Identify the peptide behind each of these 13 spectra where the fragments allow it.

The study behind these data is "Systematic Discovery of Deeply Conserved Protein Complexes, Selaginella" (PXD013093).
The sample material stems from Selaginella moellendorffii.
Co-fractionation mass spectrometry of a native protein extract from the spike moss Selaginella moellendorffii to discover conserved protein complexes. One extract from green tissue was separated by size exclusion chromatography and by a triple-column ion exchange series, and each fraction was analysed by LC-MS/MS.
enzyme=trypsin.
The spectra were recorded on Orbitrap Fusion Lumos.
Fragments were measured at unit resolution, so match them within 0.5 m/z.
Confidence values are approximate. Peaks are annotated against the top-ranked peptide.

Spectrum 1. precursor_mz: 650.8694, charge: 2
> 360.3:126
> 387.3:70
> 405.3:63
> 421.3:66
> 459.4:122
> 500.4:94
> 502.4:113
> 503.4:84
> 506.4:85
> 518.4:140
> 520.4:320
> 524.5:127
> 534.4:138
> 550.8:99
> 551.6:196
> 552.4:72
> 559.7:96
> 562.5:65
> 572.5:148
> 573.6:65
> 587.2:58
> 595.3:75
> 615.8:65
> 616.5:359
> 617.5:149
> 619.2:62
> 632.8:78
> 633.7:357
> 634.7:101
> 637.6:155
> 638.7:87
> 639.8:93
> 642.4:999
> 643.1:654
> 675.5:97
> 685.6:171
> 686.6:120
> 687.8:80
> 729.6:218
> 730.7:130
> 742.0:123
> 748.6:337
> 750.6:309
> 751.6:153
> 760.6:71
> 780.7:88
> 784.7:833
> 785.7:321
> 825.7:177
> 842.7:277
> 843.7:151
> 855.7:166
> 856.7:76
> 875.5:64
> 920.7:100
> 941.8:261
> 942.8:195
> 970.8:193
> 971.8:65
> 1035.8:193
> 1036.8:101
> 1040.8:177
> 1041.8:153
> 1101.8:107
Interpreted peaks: 616.5: y6; 842.7: y8; 941.8: y9; 729.6: y7; 942.8: y9 isotope; 1040.8: y10; 685.6: b6; 843.7: y8 isotope; 617.5: y6 isotope; 572.5: b5; 730.7: y7 isotope; 360.3: b3; 459.4: b4; 502.4: y5-NH3; 573.6: b5 isotope
Likeliest peptide: M(ox)IVVILPSAGER
Confidence: probable
Cleavages seen: 5 of 11
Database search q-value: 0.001
Precursor neutral mass: 1299.724 Da

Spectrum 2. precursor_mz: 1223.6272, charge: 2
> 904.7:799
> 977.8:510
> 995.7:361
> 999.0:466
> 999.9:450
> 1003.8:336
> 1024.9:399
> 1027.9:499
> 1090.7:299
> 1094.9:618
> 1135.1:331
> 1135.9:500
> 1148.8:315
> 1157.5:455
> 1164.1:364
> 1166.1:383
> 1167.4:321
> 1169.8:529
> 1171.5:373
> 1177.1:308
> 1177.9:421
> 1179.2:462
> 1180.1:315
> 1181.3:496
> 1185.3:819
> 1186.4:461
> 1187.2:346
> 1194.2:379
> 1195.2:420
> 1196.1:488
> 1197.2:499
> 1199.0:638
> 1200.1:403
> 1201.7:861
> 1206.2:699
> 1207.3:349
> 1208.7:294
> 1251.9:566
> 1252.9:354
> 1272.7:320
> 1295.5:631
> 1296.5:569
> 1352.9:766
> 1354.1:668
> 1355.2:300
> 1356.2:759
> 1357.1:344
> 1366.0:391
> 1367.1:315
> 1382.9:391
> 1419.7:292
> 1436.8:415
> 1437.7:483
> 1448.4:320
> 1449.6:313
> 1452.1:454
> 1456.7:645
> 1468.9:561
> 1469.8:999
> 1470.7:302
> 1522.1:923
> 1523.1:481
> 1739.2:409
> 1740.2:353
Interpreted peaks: 1352.9: y12; 1354.1: y12 isotope; 1094.9: b11; 1251.9: y11; 977.8: b10-H2O; 1452.1: y13; 1739.2: y16; 1366.0: b14; 995.7: b10; 1740.2: y16 isotope; 1367.1: b14 isotope
Likeliest peptide: SHAEGLLSSLVTGLQDFQTVTDK
Confidence: probable
Cleavages seen: 5 of 22
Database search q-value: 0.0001
Precursor neutral mass: 2445.240 Da

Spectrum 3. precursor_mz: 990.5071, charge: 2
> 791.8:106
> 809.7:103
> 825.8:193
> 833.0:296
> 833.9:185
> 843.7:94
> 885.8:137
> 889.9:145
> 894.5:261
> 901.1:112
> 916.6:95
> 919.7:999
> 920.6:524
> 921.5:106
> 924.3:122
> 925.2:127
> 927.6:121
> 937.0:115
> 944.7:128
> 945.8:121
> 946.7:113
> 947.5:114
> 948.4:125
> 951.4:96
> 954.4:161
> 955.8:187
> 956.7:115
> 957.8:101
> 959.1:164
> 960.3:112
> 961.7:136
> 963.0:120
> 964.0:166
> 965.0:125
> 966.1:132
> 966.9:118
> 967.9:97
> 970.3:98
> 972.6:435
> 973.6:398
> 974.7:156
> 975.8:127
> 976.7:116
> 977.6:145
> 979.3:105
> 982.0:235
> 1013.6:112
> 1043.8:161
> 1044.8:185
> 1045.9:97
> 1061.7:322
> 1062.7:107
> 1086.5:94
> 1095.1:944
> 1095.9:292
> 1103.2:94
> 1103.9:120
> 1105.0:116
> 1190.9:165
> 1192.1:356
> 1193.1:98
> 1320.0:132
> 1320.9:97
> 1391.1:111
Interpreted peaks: 919.7: y9; 920.6: y9 isotope; 972.6: b9-H2O; 1061.7: b10; 1190.9: y12; 1320.0: y13; 1103.9: y11; 1062.7: b10 isotope; 1320.9: y13 isotope
Likeliest peptide: QVNFTAESLAPYAGSSLPK
Confidence: probable
Cleavages seen: 4 of 18
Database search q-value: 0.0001
Precursor neutral mass: 1979.000 Da

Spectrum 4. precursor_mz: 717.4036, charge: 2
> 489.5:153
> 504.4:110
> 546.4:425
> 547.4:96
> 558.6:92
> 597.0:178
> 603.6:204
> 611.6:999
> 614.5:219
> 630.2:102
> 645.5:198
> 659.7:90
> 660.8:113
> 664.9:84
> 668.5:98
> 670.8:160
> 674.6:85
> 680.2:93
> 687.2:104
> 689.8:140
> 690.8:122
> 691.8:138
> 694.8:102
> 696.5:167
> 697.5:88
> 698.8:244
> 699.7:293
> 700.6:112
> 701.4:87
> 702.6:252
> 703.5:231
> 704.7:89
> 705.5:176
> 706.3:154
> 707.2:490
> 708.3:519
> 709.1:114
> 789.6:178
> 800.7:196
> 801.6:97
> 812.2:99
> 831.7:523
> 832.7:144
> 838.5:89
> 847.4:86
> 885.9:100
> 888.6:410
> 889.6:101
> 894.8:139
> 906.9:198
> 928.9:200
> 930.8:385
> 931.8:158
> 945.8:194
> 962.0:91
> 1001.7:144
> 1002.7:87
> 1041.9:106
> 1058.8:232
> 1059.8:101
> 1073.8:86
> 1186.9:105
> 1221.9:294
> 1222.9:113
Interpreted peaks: 611.6: y13++; 831.7: y9; 708.3: prec-H2O++; 546.4: y6; 888.6: b9; 930.8: y10; 1221.9: y13; 1058.8: y12; 603.6: b6; 645.5: y7; 945.8: b10; 789.6: b8; 931.8: y10 isotope; 489.5: y5; 1001.7: y11; 832.7: y9 isotope; 1222.9: y13 isotope; 504.4: b5; 1186.9: b13; 889.6: b9 isotope; 1059.8: y12 isotope; 547.4: y6 isotope; 1073.8: b12
Likeliest peptide: LVYGAVDAVGGALTK
Confidence: secure
Cleavages seen: 10 of 14
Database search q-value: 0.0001
Precursor neutral mass: 1432.793 Da

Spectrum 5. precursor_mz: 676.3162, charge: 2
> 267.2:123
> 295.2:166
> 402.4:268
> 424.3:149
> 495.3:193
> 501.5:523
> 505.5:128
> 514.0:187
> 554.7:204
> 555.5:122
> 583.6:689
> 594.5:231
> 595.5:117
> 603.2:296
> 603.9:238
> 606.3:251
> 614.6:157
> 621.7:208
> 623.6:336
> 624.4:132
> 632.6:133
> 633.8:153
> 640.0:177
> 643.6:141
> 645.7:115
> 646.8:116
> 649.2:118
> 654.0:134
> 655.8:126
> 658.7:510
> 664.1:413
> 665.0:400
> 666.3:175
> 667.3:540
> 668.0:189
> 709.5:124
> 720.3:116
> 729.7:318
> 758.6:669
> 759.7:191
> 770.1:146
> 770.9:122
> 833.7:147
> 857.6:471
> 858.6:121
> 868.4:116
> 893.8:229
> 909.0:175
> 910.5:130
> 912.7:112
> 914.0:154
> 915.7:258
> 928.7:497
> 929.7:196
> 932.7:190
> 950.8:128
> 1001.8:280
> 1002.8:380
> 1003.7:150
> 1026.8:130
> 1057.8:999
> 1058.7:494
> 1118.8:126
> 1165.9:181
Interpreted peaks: 1057.8: y9; 758.6: y6; 667.3: prec-H2O++; 928.7: y8; 1058.7: y9 isotope; 857.6: y7; 594.5: b5; 929.7: y8 isotope; 495.3: b4; 759.7: y6 isotope; 295.2: b2; 424.3: b3; 643.6: y5; 1118.8: b9; 709.5: b6; 267.2: a2; 858.6: y7 isotope; 595.5: b5 isotope
Likeliest peptide: YMEAVDYFVSK
Confidence: secure
Cleavages seen: 6 of 10
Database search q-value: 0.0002
Precursor neutral mass: 1350.618 Da

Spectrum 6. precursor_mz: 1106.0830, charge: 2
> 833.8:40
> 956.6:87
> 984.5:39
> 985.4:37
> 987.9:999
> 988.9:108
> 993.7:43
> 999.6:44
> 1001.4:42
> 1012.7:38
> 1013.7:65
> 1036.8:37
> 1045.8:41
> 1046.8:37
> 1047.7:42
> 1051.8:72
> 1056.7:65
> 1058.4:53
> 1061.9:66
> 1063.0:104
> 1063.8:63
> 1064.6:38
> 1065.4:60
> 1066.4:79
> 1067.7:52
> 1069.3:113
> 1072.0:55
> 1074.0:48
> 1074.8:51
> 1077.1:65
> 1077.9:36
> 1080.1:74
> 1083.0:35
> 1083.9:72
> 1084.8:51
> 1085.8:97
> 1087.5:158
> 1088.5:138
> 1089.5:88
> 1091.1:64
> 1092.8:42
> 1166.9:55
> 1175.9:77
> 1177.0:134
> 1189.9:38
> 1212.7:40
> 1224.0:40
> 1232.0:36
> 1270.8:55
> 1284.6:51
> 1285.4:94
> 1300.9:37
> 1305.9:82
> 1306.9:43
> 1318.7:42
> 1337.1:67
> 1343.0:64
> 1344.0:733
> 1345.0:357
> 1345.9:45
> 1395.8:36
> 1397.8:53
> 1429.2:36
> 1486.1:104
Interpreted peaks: 987.9: y18++; 1069.3: y9
Likeliest peptide: VHPVIQEGANPALYAPYPFK
Confidence: favoured
Precursor neutral mass: 2210.151 Da

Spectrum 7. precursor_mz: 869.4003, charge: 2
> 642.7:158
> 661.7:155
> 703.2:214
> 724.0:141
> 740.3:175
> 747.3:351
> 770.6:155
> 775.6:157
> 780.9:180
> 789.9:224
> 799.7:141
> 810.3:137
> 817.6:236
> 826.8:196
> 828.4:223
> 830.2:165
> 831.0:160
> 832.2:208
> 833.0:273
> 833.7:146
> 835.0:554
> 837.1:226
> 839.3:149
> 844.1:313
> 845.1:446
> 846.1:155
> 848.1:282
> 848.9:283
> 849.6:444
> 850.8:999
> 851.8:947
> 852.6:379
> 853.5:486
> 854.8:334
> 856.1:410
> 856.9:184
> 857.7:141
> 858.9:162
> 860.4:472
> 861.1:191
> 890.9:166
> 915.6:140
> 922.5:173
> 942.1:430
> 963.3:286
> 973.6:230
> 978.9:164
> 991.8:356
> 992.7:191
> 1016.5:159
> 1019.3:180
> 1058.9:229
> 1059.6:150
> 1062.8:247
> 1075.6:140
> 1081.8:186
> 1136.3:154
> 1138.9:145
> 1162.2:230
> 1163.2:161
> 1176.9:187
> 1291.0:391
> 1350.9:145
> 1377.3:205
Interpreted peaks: 860.4: prec-H2O++; 1291.0: y12; 991.8: y9; 747.3: y14++ or b7; 1062.8: y10; 992.7: y9 isotope; 1176.9: y11; 775.6: y7; 661.7: y6; 1350.9: b13
Likeliest peptide: MNAMNNASENASDLKK
Confidence: probable
Cleavages seen: 7 of 15
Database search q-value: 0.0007
Precursor neutral mass: 1736.786 Da

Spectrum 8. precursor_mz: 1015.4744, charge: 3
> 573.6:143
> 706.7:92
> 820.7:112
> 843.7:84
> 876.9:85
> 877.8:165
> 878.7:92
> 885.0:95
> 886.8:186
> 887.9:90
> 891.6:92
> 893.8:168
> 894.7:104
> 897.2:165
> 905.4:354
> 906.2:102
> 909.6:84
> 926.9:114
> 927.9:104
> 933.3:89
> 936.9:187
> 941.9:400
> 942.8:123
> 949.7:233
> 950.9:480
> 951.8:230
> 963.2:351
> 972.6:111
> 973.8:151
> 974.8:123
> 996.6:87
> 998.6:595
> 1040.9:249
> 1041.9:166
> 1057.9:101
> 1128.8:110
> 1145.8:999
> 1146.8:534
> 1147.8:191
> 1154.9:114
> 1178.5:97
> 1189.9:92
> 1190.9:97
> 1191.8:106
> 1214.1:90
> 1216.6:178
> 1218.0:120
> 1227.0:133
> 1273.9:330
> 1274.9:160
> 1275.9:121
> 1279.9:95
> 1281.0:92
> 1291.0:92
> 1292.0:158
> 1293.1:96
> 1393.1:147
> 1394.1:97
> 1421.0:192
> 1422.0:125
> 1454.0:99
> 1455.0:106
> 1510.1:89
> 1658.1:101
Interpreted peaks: 1145.8: y10; 1146.8: y10 isotope; 950.9: b16++; 1273.9: y12; 949.7: y8; 1421.0: y13; 886.8: b14++; 1216.6: y11; 877.8: b14-H2O++; 1274.9: y12 isotope; 1393.1: b24++; 573.6: y10++; 1227.0: b21++; 1422.0: y13 isotope; 1218.0: b21-H2O++; 820.7: y7; 1128.8: y10-NH3; 706.7: y6
Likeliest peptide: FHDVGQFWFLDTMFGAPVENLSNMNK
Confidence: probable
Cleavages seen: 9 of 25
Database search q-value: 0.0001
Precursor neutral mass: 3043.401 Da

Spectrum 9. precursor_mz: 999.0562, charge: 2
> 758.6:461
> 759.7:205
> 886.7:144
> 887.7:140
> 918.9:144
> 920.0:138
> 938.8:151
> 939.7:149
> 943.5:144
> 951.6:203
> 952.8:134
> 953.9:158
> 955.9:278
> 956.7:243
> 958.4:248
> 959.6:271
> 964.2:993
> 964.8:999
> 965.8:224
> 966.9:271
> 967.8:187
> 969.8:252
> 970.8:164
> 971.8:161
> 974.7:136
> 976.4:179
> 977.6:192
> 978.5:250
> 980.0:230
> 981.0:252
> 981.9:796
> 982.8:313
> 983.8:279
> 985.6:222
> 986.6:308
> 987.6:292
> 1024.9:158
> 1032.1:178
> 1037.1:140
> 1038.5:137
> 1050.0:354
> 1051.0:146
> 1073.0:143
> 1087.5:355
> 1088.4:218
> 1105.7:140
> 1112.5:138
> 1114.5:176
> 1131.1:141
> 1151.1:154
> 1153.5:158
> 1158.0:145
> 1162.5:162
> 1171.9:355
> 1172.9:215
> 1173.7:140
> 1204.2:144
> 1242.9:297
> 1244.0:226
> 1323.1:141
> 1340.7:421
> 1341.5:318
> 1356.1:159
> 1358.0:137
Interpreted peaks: 758.6: y7; 1171.9: y11; 1242.9: y12; 955.9: y18++; 1244.0: y12 isotope; 1172.9: y11 isotope; 759.7: y7 isotope; 1356.1: y13; 886.7: y8
Likeliest peptide: STLLNLLAGDLKPTQGEAR
Confidence: probable
Cleavages seen: 6 of 18
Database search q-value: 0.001
Precursor neutral mass: 1996.098 Da

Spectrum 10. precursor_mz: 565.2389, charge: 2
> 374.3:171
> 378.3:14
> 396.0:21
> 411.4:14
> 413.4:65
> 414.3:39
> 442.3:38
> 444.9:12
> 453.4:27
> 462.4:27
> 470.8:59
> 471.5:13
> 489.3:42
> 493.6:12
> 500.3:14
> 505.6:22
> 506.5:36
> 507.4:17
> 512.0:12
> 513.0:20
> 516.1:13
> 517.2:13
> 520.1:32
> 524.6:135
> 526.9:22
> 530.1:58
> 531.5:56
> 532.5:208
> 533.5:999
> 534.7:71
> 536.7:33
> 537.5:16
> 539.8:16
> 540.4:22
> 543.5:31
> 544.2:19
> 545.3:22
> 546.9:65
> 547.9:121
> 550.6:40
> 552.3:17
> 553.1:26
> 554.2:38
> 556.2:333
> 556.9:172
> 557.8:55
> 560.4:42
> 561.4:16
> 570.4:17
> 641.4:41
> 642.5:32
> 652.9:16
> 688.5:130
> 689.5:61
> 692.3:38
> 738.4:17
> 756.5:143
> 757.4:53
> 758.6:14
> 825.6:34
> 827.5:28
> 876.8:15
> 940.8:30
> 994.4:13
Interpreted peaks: 556.2: prec-H2O++; 374.3: y3; 756.5: b6; 688.5: y6; 413.4: y7++; 689.5: y6 isotope; 470.8: y8++; 757.4: b6 isotope; 560.4: y5; 489.3: y4; 641.4: b5; 442.3: b3; 825.6: y7; 827.5: b7; 561.4: y5 isotope
Likeliest peptide: (ac)-M(ox)DHQADAQR
Confidence: secure
Cleavages seen: 7 of 8
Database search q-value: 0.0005
Precursor neutral mass: 1128.463 Da

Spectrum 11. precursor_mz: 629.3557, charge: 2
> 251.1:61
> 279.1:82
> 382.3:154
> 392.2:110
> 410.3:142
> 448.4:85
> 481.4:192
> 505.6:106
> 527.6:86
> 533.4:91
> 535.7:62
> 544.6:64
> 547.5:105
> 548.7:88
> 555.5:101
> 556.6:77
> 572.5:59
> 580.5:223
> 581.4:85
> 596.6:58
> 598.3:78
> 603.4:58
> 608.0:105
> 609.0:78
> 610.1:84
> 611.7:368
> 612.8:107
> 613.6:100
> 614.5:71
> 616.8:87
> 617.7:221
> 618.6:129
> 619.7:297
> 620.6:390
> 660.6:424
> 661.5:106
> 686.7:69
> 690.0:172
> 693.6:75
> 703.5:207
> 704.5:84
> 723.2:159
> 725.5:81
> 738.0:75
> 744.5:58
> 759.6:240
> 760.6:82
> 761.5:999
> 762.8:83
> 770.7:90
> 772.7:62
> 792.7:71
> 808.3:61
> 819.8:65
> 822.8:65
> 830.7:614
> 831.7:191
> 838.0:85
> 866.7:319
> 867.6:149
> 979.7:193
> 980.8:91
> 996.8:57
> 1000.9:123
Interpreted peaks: 830.7: y8; 660.6: y6; 620.6: prec-H2O++; 759.6: y7; 580.5: b6-H2O; 481.4: b5-H2O; 831.7: y8 isotope; 410.3: b4-H2O; 1000.9: y10; 661.5: y6 isotope; 547.5: y5; 448.4: y4; 581.4: b6-H2O isotope; 760.6: y7 isotope; 693.6: b7-H2O; 792.7: b8-H2O
Likeliest peptide: EQGIAVLVEATK
Confidence: secure
Cleavages seen: 6 of 11
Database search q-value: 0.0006
Precursor neutral mass: 1256.697 Da

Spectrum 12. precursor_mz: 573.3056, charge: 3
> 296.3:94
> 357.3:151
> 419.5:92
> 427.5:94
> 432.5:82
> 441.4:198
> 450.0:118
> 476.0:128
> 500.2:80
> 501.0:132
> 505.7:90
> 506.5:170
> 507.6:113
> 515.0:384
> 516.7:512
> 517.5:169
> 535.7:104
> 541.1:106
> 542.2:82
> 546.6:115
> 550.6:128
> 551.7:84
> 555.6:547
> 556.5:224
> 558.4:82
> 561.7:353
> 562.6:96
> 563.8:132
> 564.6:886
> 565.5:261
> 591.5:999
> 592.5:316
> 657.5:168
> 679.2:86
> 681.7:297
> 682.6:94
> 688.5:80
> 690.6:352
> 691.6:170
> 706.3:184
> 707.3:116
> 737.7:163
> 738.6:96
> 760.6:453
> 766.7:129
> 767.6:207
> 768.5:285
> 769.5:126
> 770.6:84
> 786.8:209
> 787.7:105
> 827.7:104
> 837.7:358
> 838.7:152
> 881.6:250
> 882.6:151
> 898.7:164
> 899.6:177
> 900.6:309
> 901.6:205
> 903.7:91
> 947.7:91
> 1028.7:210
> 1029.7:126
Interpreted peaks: 591.5: y5; 564.6: b11++; 555.6: b11-H2O++; 516.7: y14+++; 515.0: b10++; 837.7: y7; 690.6: y6; 592.5: y5 isotope; 681.7: b13++; 768.5: b8; 881.6: b9; 1028.7: b10; 786.8: b15++; 441.4: b9++; 691.6: y6 isotope; 838.7: y7 isotope; 882.6: b9 isotope; 357.3: y3; 476.0: y8++; 769.5: b8 isotope; 1029.7: b10 isotope
Likeliest peptide: LGHGNSSDLFVPHPIK
Confidence: probable
Cleavages seen: 7 of 15
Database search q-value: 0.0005
Precursor neutral mass: 1716.895 Da

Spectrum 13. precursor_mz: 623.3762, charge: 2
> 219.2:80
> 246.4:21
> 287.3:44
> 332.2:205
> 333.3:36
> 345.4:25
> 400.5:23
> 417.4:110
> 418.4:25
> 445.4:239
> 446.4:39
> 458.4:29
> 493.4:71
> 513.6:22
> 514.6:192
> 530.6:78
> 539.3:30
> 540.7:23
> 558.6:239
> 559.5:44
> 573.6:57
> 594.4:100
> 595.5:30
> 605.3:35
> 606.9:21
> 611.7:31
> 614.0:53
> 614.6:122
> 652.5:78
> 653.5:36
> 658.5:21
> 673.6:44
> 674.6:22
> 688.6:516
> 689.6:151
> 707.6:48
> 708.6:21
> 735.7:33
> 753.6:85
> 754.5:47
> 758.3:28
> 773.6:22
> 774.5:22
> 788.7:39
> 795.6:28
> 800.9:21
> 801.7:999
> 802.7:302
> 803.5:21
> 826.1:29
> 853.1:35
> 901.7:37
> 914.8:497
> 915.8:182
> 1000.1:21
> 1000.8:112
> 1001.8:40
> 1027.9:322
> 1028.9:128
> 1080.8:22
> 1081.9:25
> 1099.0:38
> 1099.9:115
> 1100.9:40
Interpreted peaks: 801.7: y7; 688.6: y6; 914.8: y8; 1027.9: y9; 802.7: y7 isotope; 558.6: b5; 445.4: b4; 332.2: b3; 514.6: y9++; 915.8: y8 isotope; 689.6: y6 isotope; 1028.9: y9 isotope; 614.6: prec-H2O++; 1099.9: b10; 1000.8: b9; 417.4: a4; 219.2: b2; 530.6: a5; 573.6: y5; 559.5: b5 isotope; 673.6: b6; 1100.9: b10 isotope; 1001.8: b9 isotope; 446.4: b4 isotope; 788.7: b7; 1099.0: y10; 901.7: b8; 458.4: y4; 345.4: y3; 540.7: b5-H2O; 1080.8: y10-H2O; 674.6: b6 isotope; 246.4: y2
Likeliest peptide: FALLLDDLVVK
Confidence: secure
Cleavages seen: 10 of 10
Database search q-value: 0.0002
Precursor neutral mass: 1244.738 Da